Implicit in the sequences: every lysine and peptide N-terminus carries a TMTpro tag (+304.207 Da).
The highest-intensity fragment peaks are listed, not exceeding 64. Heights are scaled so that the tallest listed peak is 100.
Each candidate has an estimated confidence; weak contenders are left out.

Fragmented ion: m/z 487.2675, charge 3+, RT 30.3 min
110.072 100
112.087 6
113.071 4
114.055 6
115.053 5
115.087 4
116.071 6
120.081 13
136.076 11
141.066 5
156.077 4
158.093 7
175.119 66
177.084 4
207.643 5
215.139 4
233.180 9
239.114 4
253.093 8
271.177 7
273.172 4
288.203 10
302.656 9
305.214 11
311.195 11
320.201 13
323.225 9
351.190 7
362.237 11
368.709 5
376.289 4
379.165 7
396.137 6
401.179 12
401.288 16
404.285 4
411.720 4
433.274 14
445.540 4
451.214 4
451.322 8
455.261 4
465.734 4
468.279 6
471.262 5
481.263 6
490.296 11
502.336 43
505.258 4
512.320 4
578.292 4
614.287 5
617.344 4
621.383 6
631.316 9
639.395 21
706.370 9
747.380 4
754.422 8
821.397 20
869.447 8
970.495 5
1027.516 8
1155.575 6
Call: GAGTDDHTLIR (confidence 0.99)
Mods: only the fixed ones | Molecular formula: C55[13C]7H103N17[15N]2O21 | Calculated monoisotopic mass: 1458.7751 Da | Precursor mass error: +3.8 ppm | Explained intensity: 68% | Backbone bonds with an ion: 10 of 10 | Organism: Mus musculus | Order not fixed by the main ion series: none
Peaks accounted for:
110.072 100 Imm-H
112.087 6 Imm-R-17
113.071 4 ?
114.055 6 ?
115.053 5 ?
115.087 4 ?
116.071 6 ?
120.081 13 ?
136.076 11 ?
141.066 5 ?
156.077 4 ?
158.093 7 y1-17
175.119 66 y1
177.084 4 ?
207.643 5 ?
215.139 4 internal-TL
233.180 9 ?
239.114 4 internal-HT
253.093 8 internal-DH
271.177 7 y2-17
273.172 4 ?
288.203 10 y2
302.656 9 ?
305.214 11 whole tag
311.195 11 y5-18^2+
320.201 13 y5^2+
323.225 9 ?
351.190 7 ?
362.237 11 b1
368.709 5 y6-18^2+
376.289 4 ?
379.165 7 ?
396.137 6 ?
401.179 12 ?
401.288 16 y3
404.285 4 ?
411.720 4 ?
433.274 14 b2
445.540 4 ?
451.214 4 ?
451.322 8 ?
455.261 4 ?
465.734 4 ?
468.279 6 ?
471.262 5 ?
481.263 6 precursor-18^3+
490.296 11 b3
502.336 43 y4
505.258 4 y9-18^2+
512.320 4 ?
578.292 4 ?
614.287 5 ?
617.344 4 ?
621.383 6 y5-18
631.316 9 ?
639.395 21 y5
706.370 9 b5
747.380 4 ?
754.422 8 y6
821.397 20 b6
869.447 8 y7
970.495 5 y8
1027.516 8 y9
1155.575 6 ?

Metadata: The sample material stems from Mus musculus. Experimental condition: material: whole brain. Enzymatic digestion was performed using trypsin. Instrument and fragmentation method: Q Exactive HF-X, HCD.